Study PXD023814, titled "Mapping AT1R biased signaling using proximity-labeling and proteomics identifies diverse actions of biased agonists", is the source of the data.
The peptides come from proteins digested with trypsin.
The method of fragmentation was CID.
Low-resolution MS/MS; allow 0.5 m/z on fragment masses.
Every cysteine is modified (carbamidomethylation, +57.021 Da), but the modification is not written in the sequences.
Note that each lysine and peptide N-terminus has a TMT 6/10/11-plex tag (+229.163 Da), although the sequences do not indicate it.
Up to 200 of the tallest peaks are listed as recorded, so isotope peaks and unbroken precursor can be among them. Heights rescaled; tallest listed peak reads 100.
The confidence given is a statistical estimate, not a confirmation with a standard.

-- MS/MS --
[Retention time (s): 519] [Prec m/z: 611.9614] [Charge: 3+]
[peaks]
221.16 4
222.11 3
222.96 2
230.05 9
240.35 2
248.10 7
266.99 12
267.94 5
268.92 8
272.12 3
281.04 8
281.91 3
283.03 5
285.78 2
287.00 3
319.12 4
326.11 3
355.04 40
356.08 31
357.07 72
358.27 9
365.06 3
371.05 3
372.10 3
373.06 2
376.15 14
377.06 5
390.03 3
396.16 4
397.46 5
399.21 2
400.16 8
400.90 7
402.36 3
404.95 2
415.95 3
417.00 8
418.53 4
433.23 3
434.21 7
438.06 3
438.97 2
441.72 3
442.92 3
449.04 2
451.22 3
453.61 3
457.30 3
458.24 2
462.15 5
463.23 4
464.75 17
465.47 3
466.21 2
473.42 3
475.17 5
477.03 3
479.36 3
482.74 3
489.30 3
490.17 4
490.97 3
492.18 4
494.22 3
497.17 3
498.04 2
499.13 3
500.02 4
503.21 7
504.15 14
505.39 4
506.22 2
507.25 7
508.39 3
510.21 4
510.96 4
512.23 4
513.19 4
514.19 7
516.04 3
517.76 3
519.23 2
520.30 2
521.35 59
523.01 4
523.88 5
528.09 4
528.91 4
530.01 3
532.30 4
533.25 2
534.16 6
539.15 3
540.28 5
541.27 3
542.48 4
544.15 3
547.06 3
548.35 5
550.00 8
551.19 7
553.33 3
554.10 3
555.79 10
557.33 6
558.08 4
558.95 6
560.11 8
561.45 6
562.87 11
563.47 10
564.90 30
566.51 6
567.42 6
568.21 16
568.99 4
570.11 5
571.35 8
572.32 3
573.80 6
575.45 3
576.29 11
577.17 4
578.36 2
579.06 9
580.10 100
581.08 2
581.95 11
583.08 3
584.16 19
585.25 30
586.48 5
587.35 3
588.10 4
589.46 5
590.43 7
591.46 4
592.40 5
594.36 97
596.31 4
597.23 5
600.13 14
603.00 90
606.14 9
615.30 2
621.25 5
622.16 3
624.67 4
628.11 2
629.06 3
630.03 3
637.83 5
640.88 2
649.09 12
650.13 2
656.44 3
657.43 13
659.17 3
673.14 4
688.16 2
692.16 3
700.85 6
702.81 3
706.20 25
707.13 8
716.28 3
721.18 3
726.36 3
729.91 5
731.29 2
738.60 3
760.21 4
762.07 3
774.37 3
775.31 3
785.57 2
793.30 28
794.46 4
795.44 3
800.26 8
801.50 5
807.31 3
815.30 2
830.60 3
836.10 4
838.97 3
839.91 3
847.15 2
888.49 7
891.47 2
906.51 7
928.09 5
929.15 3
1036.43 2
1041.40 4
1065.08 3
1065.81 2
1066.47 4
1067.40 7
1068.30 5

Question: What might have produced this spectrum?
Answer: QPCGQQLSGGASDSGR
Assignment confidence: almost certain, 99%
Runners-up: none

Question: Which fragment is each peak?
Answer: 521.35: y5, 564.90: b8++, 793.30: y9, 706.20: y8, 584.16: b9-H2O++, 464.75: b6++, 504.15: y5-NH3, 657.43: b11++, 649.09: y7, 581.95: y12++, 555.79: b8-H2O++, 606.14: prec-H2O+++, 707.13: y8 isotope, 800.26: b5, 794.46: y9 isotope, 319.12: y3, 615.30: b3, 650.13: y7 isotope

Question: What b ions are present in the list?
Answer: b3, b5, b6, b8 and b11.